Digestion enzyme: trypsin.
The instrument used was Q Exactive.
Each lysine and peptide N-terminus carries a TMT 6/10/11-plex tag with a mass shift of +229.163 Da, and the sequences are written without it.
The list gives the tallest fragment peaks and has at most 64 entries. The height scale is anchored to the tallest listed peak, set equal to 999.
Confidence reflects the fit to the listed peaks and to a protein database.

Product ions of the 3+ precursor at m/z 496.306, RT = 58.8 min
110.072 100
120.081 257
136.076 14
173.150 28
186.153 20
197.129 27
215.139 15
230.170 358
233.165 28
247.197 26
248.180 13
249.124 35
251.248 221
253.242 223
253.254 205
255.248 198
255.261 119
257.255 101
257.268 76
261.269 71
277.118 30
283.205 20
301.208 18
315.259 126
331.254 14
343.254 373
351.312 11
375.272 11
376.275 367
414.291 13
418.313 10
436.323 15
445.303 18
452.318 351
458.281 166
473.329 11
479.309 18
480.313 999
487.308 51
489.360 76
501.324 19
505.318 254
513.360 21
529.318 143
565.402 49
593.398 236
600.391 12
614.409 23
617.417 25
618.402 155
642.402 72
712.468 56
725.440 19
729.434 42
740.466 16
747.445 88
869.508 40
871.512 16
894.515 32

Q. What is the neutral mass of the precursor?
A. Neutral mass = 3 × (m/z − 1.00728) = 1485.896 Da.

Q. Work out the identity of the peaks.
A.
- 376.28: y1
- 505.32: y2
- 618.40: y3
- 747.45: y4
- 894.52: y5
- 343.25: b1
- 480.31: b2
- 593.40: b3
- 740.47: b4
- 869.51: b5
- 487.31: y2-H2O
- 600.39: y3-H2O
- 729.43: y4-H2O
- 315.26: a1
- 452.32: a2
- 565.40: a3
- 712.47: a4
- 249.12: int FE-CO
- 277.12: int FE
- 110.07: immonium H
- 120.08: immonium F
- 230.17: whole tag

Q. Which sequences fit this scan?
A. LHLFELEK 99%

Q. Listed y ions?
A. y1, y2, y3, y4 and y5.